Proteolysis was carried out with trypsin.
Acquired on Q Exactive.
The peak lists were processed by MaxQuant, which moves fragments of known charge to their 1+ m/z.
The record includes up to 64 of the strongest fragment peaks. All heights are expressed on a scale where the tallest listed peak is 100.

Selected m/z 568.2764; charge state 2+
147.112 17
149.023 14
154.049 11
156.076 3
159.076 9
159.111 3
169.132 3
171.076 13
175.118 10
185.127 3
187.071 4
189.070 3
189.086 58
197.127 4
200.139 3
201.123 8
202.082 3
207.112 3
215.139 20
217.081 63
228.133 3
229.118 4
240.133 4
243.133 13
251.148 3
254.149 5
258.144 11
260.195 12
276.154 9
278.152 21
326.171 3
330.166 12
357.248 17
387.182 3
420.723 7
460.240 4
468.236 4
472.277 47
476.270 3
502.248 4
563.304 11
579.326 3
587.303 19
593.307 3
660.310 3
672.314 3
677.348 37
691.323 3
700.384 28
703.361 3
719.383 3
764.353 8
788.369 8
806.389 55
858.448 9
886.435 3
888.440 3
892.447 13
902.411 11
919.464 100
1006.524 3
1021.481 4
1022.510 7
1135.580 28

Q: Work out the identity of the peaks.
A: y(8) (919.464) | b(2) (217.081) | a(2) (189.086) | y(7) (806.389) | y(6) (677.348) | internal-EL-28 (215.139) | y(1) (147.112) | internal-EL (243.133) | y(2) (260.195) | b(3) (330.166) | y(5) (563.304) | y(7)-18 (788.369) | y(8)^2 (460.240) | y(4) (476.270) | internal-NS (202.082)

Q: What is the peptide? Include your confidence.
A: SELENSSELK
Probability correct: 99%

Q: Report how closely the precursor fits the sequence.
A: m/z calculated: 568.2775. Resulting error: -1.9 ppm.

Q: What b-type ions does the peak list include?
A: b2 and b3.